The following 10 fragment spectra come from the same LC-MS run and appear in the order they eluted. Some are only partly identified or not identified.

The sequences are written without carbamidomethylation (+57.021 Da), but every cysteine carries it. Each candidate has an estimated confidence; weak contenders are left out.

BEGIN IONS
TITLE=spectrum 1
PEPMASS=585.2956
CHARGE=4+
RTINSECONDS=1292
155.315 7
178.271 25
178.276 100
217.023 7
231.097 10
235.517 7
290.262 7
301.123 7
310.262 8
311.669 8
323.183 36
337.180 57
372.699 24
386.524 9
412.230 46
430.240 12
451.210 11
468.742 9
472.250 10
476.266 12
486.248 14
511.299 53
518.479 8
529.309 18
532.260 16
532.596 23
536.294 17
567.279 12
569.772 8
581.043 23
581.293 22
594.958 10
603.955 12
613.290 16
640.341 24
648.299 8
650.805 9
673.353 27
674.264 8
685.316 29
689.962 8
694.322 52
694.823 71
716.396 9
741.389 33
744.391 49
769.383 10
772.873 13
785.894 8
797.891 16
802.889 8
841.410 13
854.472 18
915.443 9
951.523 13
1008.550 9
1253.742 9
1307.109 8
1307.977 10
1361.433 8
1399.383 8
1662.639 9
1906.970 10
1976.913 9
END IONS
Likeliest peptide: no confident match
Observed mass: 2337.153 Da

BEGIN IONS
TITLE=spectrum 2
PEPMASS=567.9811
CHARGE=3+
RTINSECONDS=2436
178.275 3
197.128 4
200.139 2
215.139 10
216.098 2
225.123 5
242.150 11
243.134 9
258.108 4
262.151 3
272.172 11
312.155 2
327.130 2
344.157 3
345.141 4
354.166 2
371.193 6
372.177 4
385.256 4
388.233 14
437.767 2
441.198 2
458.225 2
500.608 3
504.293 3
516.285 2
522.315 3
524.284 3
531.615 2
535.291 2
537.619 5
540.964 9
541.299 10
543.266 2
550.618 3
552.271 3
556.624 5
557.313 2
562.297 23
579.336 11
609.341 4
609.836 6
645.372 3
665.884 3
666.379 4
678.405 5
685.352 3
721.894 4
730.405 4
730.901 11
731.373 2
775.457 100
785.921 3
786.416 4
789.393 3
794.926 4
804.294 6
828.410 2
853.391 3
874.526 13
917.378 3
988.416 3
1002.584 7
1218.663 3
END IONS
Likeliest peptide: IQELSQ[+0.9840]QVPVGHIPR
ID confidence: high
Also possible: IQ[+0.9840]ELSQQVPVGHIPR [very low]; IQELSQQ[+0.9840]VPVGHIPR [very low]
The doubt is over which residue is modified.
Error: +0.3 ppm
Backbone bonds with an ion: 12 of 14
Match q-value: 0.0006
Taxon: Saccharomyces cerevisiae
Observed mass: 1700.921 Da
Explained peaks (first sequence):
  775.457 y7
  388.233 y7++
  874.526 y8
  579.336 y5
  730.901 y13++
  242.150 b2
  272.172 y2
  215.139 internal EL-CO
  243.134 internal EL
  1002.584 y9
  371.193 b3
  609.836 y11++
  678.405 y6
  225.123 b2-NH3
  345.141 internal SQ[+0.9840]Q
  666.379 y12++
  794.926 y14++
  258.108 internal QE
  197.128 internal VP
  385.256 y3
  786.416 y14-NH3++
  721.894 y13-H2O++
  1218.663 y11
  785.921 y14-H2O++
  522.315 y4
  504.293 internal PVGHI
  458.225 internal QELS
  354.166 b3-NH3
  828.410 b7
  437.767 y8++
  327.130 internal SQ[+0.9840]Q-H2O

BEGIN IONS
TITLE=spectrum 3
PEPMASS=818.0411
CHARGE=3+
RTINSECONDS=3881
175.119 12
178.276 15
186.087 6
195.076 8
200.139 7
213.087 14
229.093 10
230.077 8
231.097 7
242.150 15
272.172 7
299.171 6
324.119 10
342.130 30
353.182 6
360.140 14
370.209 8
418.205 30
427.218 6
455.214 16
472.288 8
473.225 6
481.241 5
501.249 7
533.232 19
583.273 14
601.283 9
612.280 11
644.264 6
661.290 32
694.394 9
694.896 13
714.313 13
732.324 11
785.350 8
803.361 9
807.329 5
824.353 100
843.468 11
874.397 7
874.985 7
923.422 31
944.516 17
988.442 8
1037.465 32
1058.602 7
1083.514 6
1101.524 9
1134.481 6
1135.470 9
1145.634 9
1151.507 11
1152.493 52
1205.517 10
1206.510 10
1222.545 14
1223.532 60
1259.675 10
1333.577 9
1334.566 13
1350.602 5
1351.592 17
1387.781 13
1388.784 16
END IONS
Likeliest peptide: ETELQMAANLQAN[+0.9840]NVYQDNER
ID confidence: high
Error: +1.7 ppm
Backbone bonds with an ion: 18 of 20
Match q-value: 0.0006
Taxon: Saccharomyces cerevisiae
Observed mass: 2451.101 Da
Explained peaks:
  824.353 y6
  1223.532 y10
  1152.493 y9
  1037.465 y8
  661.290 y5
  923.422 y7
  342.130 b3-H2O
  418.205 y3
  533.232 y4
  1351.592 y11
  455.214 b4-H2O
  242.150 internal LQ
  360.140 b3
  583.273 b5-H2O
  213.087 b2-H2O
  714.313 b6-H2O
  1334.566 y11-NH3
  175.119 y1
  732.324 b6
  1206.510 y10-NH3
  1205.517 y10-H2O
  1101.524 b10
  1333.577 y11-H2O
  601.283 b5
  803.361 b7
  1135.470 y9-NH3
  230.077 internal N[+0.9840]N
  988.442 b9
  785.350 b7-H2O
  370.209 internal AANL
  874.397 b8
  231.097 b2
  1134.481 y9-H2O
  644.264 y5-NH3
  299.171 internal ANL
  1083.514 b10-H2O
  473.225 b4
  186.087 internal AN
  807.329 y6-NH3

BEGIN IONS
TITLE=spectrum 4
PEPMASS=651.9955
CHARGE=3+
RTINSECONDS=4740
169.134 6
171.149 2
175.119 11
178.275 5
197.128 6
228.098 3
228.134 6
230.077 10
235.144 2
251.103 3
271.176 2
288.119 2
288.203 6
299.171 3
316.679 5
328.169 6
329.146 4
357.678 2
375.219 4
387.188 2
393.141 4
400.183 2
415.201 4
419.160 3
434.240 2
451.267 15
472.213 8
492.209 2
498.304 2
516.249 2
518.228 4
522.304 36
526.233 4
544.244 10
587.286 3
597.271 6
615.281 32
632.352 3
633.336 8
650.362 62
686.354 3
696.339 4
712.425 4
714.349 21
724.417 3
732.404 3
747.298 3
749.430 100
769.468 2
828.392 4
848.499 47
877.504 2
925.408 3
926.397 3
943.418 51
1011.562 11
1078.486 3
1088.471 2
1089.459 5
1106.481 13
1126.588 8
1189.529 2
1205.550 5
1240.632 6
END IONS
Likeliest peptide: PVMSEAVNDYVVQAYIR
ID confidence: very high
Error: -1.0 ppm
Backbone bonds with an ion: 15 of 16
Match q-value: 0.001
Taxon: Saccharomyces cerevisiae
Observed mass: 1952.965 Da
Explained peaks:
  749.430 y6
  650.362 y5
  943.418 b9
  848.499 y7
  522.304 y4
  615.281 b6
  714.349 b7
  451.267 y3
  1106.481 b10
  175.119 y1
  1011.562 y8
  544.244 b5
  230.077 internal ND
  633.336 y5-NH3
  1126.588 y9
  1240.632 y10
  197.128 b2
  169.134 a2
  597.271 b6-H2O
  288.203 y2
  328.169 b3
  228.134 internal VQ
  1205.550 b11
  1089.459 b10-NH3
  329.146 internal VND
  415.201 b4
  393.141 internal NDY
  828.392 b8
  526.233 b5-H2O
  696.339 b7-H2O
  375.219 y6++
  419.160 internal MSEA
  925.408 b9-H2O
  1078.486 a10
  587.286 a6
  732.404 y6-NH3
  686.354 a7
  299.171 internal VQA
  926.397 b9-NH3
  271.176 y2-NH3
  288.119 internal SEA
  1088.471 b10-H2O
  434.240 y3-NH3
  400.183 internal AVND
  387.188 internal SEAV
  492.209 internal VNDY
  516.249 a5

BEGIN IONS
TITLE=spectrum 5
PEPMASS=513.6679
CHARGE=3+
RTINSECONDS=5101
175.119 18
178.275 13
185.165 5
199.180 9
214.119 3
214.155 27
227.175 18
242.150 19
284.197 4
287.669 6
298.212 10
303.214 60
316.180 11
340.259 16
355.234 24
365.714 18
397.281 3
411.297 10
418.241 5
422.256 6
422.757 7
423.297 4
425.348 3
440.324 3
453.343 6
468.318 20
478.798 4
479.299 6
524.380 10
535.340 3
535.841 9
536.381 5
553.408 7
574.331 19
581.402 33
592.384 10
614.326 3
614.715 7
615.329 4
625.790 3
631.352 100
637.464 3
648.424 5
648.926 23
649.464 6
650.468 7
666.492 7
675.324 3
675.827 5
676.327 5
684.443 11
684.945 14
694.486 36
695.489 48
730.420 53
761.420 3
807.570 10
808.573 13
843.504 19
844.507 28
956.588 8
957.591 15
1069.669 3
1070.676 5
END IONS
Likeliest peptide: K[+42.0106]ALLLLLVGGVDKR picked at isotope +2
ID confidence: high
Backbone bonds with an ion: 11 of 13
Taxon: Saccharomyces cerevisiae
Observed mass: 1537.982 Da (M+2 peak)
Explained peaks:
  631.352 y6
  303.214 y2
  730.420 y7
  695.489 b6 isotope
  694.486 b6
  581.402 b5
  844.507 y8 isotope
  214.155 a2
  355.234 b3
  648.926 y12++ isotope
  468.318 b4
  843.504 y8
  242.150 b2
  574.331 y5
  175.119 y1
  365.714 y7++
  227.175 internal LL
  340.259 internal LLL
  957.591 y9 isotope
  808.573 b7 isotope
  316.180 y6++
  411.297 internal ALLL
  807.570 b7
  298.212 internal ALL
  199.180 internal LL-CO
  535.841 y10++ isotope
  956.588 y9
  666.492 a6
  553.408 a5
  422.757 y8++ isotope
  422.256 y8++
  479.299 y9++ isotope
  453.343 internal LLLL
  287.669 y5++
  1070.676 y10 isotope
  648.424 y12++
  418.241 y3
  478.798 y9++
  615.329 y6-NH3 isotope
  535.340 y10++
  440.324 a4
  1069.669 y10
  614.326 y6-NH3
  214.119 internal VGG

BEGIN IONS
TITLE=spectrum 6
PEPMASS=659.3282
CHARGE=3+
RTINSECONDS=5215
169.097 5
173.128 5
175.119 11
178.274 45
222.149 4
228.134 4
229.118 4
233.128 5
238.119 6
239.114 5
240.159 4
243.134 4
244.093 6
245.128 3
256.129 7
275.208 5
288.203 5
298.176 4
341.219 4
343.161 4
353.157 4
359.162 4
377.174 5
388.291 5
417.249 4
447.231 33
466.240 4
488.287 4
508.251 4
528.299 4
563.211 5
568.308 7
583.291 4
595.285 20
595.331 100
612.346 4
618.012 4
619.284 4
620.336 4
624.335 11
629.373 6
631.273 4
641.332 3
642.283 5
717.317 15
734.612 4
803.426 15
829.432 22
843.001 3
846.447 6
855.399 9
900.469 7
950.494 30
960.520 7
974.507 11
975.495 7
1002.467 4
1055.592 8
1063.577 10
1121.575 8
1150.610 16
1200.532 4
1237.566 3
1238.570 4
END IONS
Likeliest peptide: THNLEPYFE[-18.0106]SFINNLR
ID confidence: moderate
Also possible: THNLEPYFES[-18.0106]FINNLR [very low]
The doubt is over which residue is modified.
Taxon: Homo sapiens
Observed mass: 1974.963 Da
Explained peaks (first sequence):
  595.285 b5
  974.507 y8
  175.119 y1
  855.399 b7
  1121.575 y9
  846.447 y7-NH3
  629.373 y5
  239.114 b2
  288.203 y2
  612.346 y5-NH3
  466.240 b4
  1002.467 b8
  1200.532 b10
  353.157 b3

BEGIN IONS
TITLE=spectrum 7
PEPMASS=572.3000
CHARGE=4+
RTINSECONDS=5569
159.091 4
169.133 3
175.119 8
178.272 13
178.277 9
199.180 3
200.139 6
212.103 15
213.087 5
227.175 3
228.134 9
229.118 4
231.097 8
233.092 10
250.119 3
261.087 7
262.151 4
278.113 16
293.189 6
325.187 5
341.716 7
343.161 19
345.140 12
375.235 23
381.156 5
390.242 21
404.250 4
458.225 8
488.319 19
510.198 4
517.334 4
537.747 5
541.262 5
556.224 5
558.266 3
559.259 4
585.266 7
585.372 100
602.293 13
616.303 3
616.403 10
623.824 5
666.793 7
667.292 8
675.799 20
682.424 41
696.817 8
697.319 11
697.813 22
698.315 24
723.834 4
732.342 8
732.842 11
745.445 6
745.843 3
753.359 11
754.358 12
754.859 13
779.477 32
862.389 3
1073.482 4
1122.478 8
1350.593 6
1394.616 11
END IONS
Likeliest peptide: YNPNLPVTENIDLPPPLLSR, carrying an aluminium ion in place of three protons (+23.958 Da) at an undetermined site
ID confidence: high
Taxon: Saccharomyces cerevisiae
Observed mass: 2285.171 Da
Explained peaks:
  585.372 y5
  682.424 y6
  779.477 y7
  375.235 y3
  390.242 y7++
  488.319 y4
  343.161 internal NID
  278.113 b2
  212.103 internal NP
  602.293 b5
  1394.616 b12
  228.134 internal NL
  175.119 y1
  585.266 b5-NH3
  341.716 y6++
  261.087 b2-NH3
  200.139 internal NL-CO
  293.189 y5++
  325.187 internal PNL
  262.151 y2
  229.118 internal ID
  250.119 a2
  227.175 internal LL
  199.180 internal LL-CO

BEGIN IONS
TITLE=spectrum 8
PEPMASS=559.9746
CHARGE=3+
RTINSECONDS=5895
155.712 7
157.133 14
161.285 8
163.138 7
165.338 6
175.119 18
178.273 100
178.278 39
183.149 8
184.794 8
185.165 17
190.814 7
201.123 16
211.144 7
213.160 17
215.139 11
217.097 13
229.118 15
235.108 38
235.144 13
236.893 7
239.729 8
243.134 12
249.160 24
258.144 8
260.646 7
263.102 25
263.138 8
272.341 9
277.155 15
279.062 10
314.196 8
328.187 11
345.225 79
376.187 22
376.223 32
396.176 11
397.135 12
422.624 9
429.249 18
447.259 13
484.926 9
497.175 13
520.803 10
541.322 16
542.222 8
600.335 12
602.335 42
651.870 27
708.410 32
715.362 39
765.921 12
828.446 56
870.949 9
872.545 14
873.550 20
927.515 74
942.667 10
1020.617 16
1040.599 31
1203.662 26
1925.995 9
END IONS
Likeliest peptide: FDLVYLVLDKVD[-18.0106]EK
ID confidence: low
Also possible: FDLVYLVLDKVDE[-18.0106]K [very low]; FDLVYLVLD[-18.0106]KVDEK [very low]
The doubt is over which residue is modified.
Taxon: Saccharomyces cerevisiae
Observed mass: 1676.902 Da
Explained peaks (first sequence):
  927.515 y8
  828.446 y7
  602.335 y10++
  715.362 y6
  235.108 a2
  376.223 internal LVY
  708.410 y12++
  1040.599 y9
  651.870 y11++
  1203.662 y10
  263.102 b2
  376.187 b3
  765.921 y13++
  600.335 y5
  328.187 internal DLV
  520.803 y9++
  258.144 y2-H2O

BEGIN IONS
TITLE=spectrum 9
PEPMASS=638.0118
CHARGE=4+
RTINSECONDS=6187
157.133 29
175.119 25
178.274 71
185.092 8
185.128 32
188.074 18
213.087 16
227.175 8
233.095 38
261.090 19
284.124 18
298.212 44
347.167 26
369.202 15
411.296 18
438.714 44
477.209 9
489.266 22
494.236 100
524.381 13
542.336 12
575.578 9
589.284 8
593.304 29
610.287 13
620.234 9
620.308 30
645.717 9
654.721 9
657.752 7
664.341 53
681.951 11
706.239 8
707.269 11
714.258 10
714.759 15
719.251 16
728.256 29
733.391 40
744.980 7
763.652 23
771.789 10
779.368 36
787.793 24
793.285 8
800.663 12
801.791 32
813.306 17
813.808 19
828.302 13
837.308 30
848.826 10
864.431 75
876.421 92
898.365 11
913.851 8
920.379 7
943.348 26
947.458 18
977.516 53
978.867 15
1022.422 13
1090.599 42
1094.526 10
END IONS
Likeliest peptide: MEGSTGFDGDATTFFAPDAVFGDR, carrying a calcium ion in place of two protons (+37.947 Da) at an undetermined site
ID confidence: high
Taxon: Saccharomyces cerevisiae
Observed mass: 2548.018 Da
Explained peaks:
  494.236 y4
  876.421 y8
  664.341 y6
  438.714 y8++
  233.095 a2
  779.368 y7
  593.304 y5
  347.167 y3
  175.119 y1
  261.090 b2
  947.458 y9
  284.124 internal APD
  1022.422 y19++
  1094.526 y10
  477.209 y4-NH3
  920.379 y17++

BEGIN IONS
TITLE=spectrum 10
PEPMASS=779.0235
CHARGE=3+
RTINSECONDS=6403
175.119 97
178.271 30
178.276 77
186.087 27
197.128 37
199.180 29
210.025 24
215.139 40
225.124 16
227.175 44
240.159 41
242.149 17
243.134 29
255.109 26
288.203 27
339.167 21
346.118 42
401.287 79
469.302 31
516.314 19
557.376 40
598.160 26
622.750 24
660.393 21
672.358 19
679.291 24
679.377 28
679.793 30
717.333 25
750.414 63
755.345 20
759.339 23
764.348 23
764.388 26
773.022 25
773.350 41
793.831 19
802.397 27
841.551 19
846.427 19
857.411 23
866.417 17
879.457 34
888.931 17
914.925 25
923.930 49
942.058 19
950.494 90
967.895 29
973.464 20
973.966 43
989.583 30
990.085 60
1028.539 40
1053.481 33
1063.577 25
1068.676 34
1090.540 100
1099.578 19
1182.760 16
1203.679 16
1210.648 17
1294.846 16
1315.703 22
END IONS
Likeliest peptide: ANCVDEITPSFIAEAYDLLR plus a calcium ion in place of two protons (+37.947 Da), site not determined
ID confidence: high
Taxon: Saccharomyces cerevisiae
Observed mass: 2334.049 Da
Explained peaks:
  175.119 y1
  950.494 y8
  401.287 y3
  750.414 y6
  346.118 b3
  773.350 p-NH3+++
  879.457 y7
  679.377 y5
  288.203 y2
  186.087 b2
  598.160 b5
  717.333 y18+++
  1063.577 y9
  773.022 p-H2O+++
  755.345 y19+++
  516.314 y4
  1210.648 y10

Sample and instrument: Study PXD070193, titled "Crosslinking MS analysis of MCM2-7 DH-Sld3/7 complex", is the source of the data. Sample from Saccharomyces cerevisiae. Crosslinking mass spectrometry was used to check the 3D organisation of the phosphorylated MCM2-7 double hexamer bound to Sld3-Sld7, especially the flexible Sld3/7 regions, in support of cryo-EM models. A single BS3-crosslinked preparation was digested and fractionated by size exclusion chromatography, and each fraction was analysed by LC-MS/MS, with some fractions injected twice. Sample details: run type: fraction series; material: purified MCM2-7 double hexamer-Sld3/Sld7 protein complex; treatment: BS3 crosslinking; dose: 5 mM BS3; extract: tryptic peptides, size exclusion enriched crosslinked peptides; fraction: SEC fraction 9. Cleaved with trypsin. The experiment used Orbitrap Fusion Lumos as its mass spectrometer.